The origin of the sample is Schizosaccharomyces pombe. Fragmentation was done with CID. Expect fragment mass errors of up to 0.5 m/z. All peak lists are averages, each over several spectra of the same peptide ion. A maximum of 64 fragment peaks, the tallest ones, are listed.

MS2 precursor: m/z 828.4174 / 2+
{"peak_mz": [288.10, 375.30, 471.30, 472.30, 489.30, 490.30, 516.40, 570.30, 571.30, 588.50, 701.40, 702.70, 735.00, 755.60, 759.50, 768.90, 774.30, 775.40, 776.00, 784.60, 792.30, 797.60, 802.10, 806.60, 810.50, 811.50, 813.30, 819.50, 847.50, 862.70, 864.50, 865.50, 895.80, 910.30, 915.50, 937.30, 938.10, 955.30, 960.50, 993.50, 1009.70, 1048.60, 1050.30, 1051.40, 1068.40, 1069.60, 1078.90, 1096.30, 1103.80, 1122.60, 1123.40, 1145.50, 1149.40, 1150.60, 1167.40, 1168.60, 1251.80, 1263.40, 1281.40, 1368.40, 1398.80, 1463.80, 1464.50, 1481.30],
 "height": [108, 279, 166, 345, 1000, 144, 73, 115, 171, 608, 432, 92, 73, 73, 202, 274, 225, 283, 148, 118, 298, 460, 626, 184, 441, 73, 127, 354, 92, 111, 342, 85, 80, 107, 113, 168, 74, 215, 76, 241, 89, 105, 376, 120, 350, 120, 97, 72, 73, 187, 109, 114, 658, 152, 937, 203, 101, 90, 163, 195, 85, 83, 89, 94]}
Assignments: 288.10: y2; 375.30: y3; 489.30: y4; 588.50: y5; 701.40: y6; 864.50: y7; 993.50: y8; 1122.60: y9; 1251.80: y10; 1398.80: y11; 792.30: b7; 955.30: b8; 1068.40: b9; 1167.40: b10; 1281.40: b11; 471.30: y4-H2O; 570.30: y5-H2O; 571.30: y5-NH3; 847.50: y7-NH3; 516.40: b5-H2O; 774.30: b7-H2O; 937.30: b8-H2O; 1050.30: b9-H2O; 1149.40: b10-H2O; 1463.80: b13-H2O; 819.50: p-H2O++; 490.30: y4 isotope; 865.50: y7 isotope; 1051.40: b9-H2O isotope; 1069.60: b9 isotope; 1123.40: y9 isotope; 1150.60: b10-H2O isotope; 1168.60: b10 isotope
Best candidate: GTVFEEEYLVNSLR - confident, 99%
Molecular formula: C74H114N18O25
Order not shown by the fragments: G1-V3, L13-R14